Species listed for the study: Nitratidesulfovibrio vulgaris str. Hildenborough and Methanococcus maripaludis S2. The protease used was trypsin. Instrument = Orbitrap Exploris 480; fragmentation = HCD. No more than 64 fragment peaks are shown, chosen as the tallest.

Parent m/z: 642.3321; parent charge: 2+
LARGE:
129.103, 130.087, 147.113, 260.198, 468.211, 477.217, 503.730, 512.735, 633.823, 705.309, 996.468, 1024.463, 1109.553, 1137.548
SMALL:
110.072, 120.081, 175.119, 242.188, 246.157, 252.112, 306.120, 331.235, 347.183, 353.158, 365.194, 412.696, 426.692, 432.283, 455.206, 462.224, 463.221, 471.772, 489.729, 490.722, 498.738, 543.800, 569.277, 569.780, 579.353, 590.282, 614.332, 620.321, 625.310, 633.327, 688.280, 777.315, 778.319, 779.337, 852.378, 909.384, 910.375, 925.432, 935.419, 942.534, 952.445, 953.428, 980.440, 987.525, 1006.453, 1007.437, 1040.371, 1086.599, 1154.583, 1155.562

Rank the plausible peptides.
{"[Gln->pyro-Glu]-QGHRQDFTALK": 0.99}

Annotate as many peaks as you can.
110.07 -> immonium H; 120.08 -> immonium F; 129.10 -> y1-H2O; 130.09 -> y1-NH3; 147.11 -> y1; 242.19 -> y2-H2O; 260.20 -> y2; 306.12 -> b3; 331.24 -> y3; 353.16 -> b6 2+; 426.69 -> b7 2+; 432.28 -> y4; 462.22 -> b4; 468.21 -> b8-H2O 2+; 477.22 -> b8 2+; 503.73 -> b9-H2O 2+; 512.74 -> b9 2+; 569.28 -> b10 2+; 569.78 -> b10 2+ isotope; 579.35 -> y5; 590.28 -> b5; 633.33 -> p-H2O 2+; 633.82 -> p-NH3 2+; 688.28 -> b6-NH3; 705.31 -> b6; 852.38 -> b7; 925.43 -> a8; 935.42 -> b8-H2O; 953.43 -> b8; 996.47 -> a9; 1006.45 -> b9-H2O; 1007.44 -> b9-NH3; 1024.46 -> b9; 1109.55 -> a10; 1137.55 -> b10

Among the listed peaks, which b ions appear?
b3, b4, b5, b6, b7, b8, b9 and b10.

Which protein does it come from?
Large ribosomal subunit protein bL21 (rplU, Q72DK2, Nitratidesulfovibrio vulgaris), residues 86 to 96.